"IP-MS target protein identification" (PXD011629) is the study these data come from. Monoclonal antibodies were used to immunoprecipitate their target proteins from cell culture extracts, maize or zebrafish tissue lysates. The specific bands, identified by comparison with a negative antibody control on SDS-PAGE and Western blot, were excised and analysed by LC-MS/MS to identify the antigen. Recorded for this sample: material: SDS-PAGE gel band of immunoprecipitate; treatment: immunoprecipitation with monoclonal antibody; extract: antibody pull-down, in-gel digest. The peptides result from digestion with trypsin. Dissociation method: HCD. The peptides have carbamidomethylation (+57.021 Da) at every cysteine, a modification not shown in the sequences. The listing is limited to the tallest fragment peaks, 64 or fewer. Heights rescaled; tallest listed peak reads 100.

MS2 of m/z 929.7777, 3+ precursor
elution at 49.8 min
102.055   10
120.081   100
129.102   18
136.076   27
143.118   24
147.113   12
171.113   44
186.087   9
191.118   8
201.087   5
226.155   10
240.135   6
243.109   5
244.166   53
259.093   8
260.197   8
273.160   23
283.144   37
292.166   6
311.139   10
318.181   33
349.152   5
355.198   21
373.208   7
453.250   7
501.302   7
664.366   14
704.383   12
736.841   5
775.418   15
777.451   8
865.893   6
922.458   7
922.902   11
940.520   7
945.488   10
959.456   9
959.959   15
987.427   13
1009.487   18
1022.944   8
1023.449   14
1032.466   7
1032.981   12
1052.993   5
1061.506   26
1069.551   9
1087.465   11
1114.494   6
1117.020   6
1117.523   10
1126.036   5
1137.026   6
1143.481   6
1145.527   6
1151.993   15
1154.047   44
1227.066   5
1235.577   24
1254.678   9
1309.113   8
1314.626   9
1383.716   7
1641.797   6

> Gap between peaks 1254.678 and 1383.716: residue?
Gap 129.038: glutamate (E), residue mass 129.043.

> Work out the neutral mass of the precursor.
Computed: 2786.311 Da. Method: (m/z − 1.00728) × 3.

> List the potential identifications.
  VAFYGQGFFEEEEGKEYIYKEPK, probability 0.99

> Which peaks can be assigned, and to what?
147.11 (y1), 244.17 (y2), 373.21 (y3), 501.30 (y4), 664.37 (y5), 777.45 (y6), 940.52 (y7), 1069.55 (y8), 1254.68 (y10), 1383.72 (y11), 1641.80 (y13), 959.46 (y15++), 1061.51 (y17++), 1154.05 (y19++), 1235.58 (y20++), 1309.11 (y21++), 171.11 (b2), 318.18 (b3), 129.10 (y1-H2O), 226.16 (y2-H2O), 355.20 (y3-H2O), 1052.99 (y17-NH3++), 1117.02 (y18-NH3++), 1145.53 (y19-NH3++), 1227.07 (y20-NH3++), 143.12 (a2), 243.11 (int(GQG)), 259.09 (int(EE)), 283.14 (int(FY-CO)), 292.17 (int(YK)), 311.14 (int(FY)), 349.15 (int(YGQ)), 102.06 (imm E), 120.08 (imm F), 136.08 (imm Y), 959.96 (y15++ isotope), 1117.52 (y18-NH3++ isotope)
Probably mixed in: NAEKELTDRNWDQEDEAEEVGTFSM[Oxidation]ASEEVLK (4+, m/z 929.67): 186.09 (b2), 260.20 (y2), 704.38 (y6), 775.42 (y7), 922.46 (y8), 1009.49 (y9), 1314.63 (y12)